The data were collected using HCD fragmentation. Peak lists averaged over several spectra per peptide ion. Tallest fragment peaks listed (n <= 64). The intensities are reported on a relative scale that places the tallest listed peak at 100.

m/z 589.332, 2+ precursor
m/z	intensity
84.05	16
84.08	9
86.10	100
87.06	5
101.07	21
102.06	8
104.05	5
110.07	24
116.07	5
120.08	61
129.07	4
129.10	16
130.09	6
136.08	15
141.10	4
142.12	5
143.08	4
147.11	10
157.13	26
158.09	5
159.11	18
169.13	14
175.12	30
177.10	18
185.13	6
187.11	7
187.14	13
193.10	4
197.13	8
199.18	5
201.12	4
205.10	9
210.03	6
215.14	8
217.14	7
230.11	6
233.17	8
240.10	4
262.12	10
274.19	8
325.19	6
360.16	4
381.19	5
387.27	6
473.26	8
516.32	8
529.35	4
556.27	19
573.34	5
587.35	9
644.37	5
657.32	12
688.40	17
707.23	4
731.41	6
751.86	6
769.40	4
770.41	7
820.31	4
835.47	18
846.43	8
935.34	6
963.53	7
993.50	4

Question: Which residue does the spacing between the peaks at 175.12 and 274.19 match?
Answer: The match is valine (V): gap 99.07, residue mass 99.07.

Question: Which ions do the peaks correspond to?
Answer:
86.10,L/I immonium
120.08,F immonium
175.12,y1
101.07,Q immonium
835.47,y7
688.40,y6
84.05,E-H2O immonium
187.14,a2
587.35,y5
102.06,E immonium
473.26,y8-H2O 2+
197.13,b2-H2O
215.14,b2
516.32,y4
274.19,y2
963.53,y8
325.19,b3-H2O
230.11,TQ internal
387.27,y3
158.09,y1-NH3

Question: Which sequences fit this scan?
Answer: LTQFTAELVR (very high)

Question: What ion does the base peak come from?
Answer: The ion L/I immonium gives the peak at m/z 86.10; it corresponds to the immonium ion of leucine or isoleucine.

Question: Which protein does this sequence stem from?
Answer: Uncharacterized protein YbaE (ybaE, P46890), residues 271 to 280.